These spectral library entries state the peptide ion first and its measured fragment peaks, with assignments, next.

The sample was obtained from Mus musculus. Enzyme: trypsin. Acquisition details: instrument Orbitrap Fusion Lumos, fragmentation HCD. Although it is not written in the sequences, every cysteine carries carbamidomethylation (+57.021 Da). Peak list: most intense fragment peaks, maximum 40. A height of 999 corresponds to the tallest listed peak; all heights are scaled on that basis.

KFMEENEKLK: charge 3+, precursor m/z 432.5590
120.08; 167 imm F
129.10; 697 y1-H2O+
130.09; 140 y1-NH3+
147.11; 291 y1+
175.12; 245
178.26; 93
203.12; 216
208.95; 99
210.95; 141
231.15; 91
233.10; 80
251.12; 237
260.20; 156 y2+
271.07; 89
306.16; 80
334.60; 179
360.03; 170
361.03; 406
362.03; 818
388.29; 131 y3+
395.68; 237
407.21; 152 b3+
414.23; 106
415.04; 146
415.23; 113
423.74; 225
426.88; 162 precursor-NH3+++
427.22; 168 precursor-NH3+++ iso1
511.26; 107
517.33; 110 y4+
519.23; 94 b4-NH3+
520.30; 201
584.29; 87 y9++
631.38; 129 y5+
736.39; 121
751.40; 85
760.42; 123 y6+
790.36; 999
889.46; 216 y7+
890.48; 163
ID confidence: 0.99

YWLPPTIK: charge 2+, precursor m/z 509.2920
122.47; 58
127.88; 56
134.04; 64
136.08; 281 imm Y
171.55; 74
177.30; 67
178.27; 479
181.46; 70
187.11; 82
191.08; 409
210.02; 64
322.15; 417 a2+
350.15; 554 b2+
417.93; 87
458.30; 110 y4+
555.35; 999 y5+
617.16; 85
668.44; 619 y6+
762.51; 88
854.51; 140 y7+
998.62; 83
ID confidence: 0.99

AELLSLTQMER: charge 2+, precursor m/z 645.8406
122.97; 62
159.92; 67
173.09; 142 a2+
178.26; 369
199.18; 128
201.09; 392 b2+
314.17; 305 b3+
602.42; 149
664.31; 251 y5+
777.39; 166 y6+
805.41; 97
818.64; 91
864.42; 999 y7+
977.50; 303 y8+
978.52; 186
1090.60; 131 y9+
ID confidence: 0.99